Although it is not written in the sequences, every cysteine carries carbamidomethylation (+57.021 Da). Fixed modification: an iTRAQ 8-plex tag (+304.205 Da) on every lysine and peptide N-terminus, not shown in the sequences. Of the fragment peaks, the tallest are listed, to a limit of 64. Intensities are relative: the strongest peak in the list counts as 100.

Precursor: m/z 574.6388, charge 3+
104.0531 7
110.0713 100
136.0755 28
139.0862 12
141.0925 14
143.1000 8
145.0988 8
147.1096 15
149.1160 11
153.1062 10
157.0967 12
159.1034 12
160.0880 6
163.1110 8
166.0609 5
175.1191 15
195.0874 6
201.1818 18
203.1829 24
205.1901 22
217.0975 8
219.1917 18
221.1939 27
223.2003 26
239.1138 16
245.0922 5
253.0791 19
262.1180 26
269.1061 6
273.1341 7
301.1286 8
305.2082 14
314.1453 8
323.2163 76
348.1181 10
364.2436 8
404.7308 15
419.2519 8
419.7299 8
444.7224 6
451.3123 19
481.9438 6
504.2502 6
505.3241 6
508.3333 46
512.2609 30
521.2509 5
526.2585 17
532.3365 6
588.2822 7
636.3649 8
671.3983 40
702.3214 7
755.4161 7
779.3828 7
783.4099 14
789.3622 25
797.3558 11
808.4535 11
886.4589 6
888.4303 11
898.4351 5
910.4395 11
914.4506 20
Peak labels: y1 +K (451.3123); y2 +G (508.3333); y3 +Y (671.3983); y4 +H (808.4535); y4^2 (404.7308); b4 (783.4099); b5 +M (914.4506); b6^2 +H (526.2585); a4 (755.4161); a5 (886.4589); Imm-M (104.0531); Imm-H (110.0713); Imm-Y (136.0755); cleaved tag (305.2082)
ID: YDSIMHYGK, 99%
Mods: only the fixed ones
Elemental formula: C64[13C]14H120N18[15N]2O21S
Precursor error: -7.1 ppm
Explained intensity: 35%
Backbone bonds with an ion: 5 of 8
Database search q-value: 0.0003
Protein match: Metalloendopeptidase (C7M84_016044, A0A423SP21)
Order not fixed by the main ion series: Y1-I4

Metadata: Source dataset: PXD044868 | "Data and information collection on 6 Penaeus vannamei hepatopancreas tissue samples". The biological source of the sample is Penaeus vannamei. Recorded for this sample: material: hepatopancreas; treatment: white spot syndrome virus infection; time: 12 h post infection. The protein sample was treated with trypsin for digestion. The instrument used was Q Exactive HF.